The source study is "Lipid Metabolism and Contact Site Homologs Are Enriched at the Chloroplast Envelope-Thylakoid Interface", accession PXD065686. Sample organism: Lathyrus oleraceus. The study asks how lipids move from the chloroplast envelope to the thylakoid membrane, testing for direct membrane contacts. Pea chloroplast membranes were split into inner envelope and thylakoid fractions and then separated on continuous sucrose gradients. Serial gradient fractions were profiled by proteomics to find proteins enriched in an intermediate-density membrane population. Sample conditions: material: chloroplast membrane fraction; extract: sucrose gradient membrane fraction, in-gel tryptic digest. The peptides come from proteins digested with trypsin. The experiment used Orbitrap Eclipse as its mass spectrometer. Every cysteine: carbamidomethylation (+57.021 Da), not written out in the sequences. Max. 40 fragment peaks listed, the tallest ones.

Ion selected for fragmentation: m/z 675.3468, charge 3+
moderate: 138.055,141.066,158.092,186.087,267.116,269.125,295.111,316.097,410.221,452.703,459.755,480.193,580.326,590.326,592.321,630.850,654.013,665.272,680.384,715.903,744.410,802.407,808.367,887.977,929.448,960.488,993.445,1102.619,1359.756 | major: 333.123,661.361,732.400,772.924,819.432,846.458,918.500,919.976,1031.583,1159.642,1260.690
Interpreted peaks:
590.326 → y5
661.361 → y6
732.400 → y7
819.432 → y8
410.221 → y8++
918.500 → y9
459.755 → y9++
1031.583 → y10
1102.619 → y11
1159.642 → y12
580.326 → y12++
1260.690 → y13
630.850 → y13++
1359.756 → y14
680.384 → y14++
715.903 → y15++
744.410 → y16++
772.924 → y17++
846.458 → y18++
919.976 → y19++
186.087 → b2
333.123 → b3
480.193 → b4
665.272 → b7
993.445 → b11
802.407 → y8-NH3
887.977 → y19-CH4SO++
269.125 → b3-CH4SO
316.097 → b3-NH3
929.448 → b11-CH4SO
158.092 → a2
654.013 → precursor-CH4SO+++
267.116 → int. M[+15.9949]F-CO
295.111 → int. M[+15.9949]F
Best hit: NAM[+15.9949]FGGAVTGALVSAASNNKK
ID confidence: very strong, 99%
Next best: none close
Share of listed intensity explained: 94%
Backbone bonds with an ion: 15 of 20
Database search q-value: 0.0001
Protein match: Outer envelope pore protein 16, chloroplastic (OEP16, Q41050)
Precursor neutral mass: 2023.019 Da